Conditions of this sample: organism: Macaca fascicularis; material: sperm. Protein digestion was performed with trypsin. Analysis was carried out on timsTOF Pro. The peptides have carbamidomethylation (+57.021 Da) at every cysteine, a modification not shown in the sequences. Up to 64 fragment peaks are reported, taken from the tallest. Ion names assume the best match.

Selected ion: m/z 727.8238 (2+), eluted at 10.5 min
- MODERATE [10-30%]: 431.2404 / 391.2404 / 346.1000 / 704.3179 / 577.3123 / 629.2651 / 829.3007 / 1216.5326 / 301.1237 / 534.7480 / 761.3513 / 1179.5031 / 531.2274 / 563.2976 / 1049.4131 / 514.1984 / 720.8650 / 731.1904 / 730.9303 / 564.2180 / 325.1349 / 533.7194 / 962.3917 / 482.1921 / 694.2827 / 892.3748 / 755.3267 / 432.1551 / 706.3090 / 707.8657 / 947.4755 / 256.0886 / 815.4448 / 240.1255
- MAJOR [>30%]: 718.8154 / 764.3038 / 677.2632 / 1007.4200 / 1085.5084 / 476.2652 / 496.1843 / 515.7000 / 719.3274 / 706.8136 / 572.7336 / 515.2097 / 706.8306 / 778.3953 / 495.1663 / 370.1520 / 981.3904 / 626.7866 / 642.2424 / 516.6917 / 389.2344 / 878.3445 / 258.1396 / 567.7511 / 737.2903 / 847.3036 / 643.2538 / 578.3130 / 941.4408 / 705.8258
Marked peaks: nothing assigned
Sequences that fit: no confident match